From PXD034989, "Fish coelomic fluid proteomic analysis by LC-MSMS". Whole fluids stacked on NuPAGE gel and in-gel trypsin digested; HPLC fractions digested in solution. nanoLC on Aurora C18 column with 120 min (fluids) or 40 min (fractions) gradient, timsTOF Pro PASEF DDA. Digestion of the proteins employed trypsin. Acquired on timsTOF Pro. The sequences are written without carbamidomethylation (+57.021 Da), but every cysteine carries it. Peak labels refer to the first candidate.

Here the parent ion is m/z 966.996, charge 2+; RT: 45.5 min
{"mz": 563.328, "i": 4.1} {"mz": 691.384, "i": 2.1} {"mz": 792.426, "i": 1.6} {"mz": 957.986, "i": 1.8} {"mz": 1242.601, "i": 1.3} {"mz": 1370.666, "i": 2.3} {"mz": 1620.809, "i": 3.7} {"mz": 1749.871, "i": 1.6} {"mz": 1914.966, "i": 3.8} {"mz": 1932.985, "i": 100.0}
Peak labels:
- precursor, 1932.985
- b5, 563.328
- y13, 1620.809
- y11, 1370.666
- b6, 691.384
- precursor-18^2, 957.986
- b7, 792.426
- y10, 1242.601
Rank 1: ALQHIQTGYQNELVYR - probable
Modifications: none; Formula: C86H133N25O26; Intensity explained: 96%; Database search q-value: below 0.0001; Protein: Uncharacterized protein (LOC116042790, A0A8C9WZR1); Residues: 1037-1052; Neutral mass: 1931.977 Da; Order not shown by the fragments: A1-Q3, H4-I5, G8-R16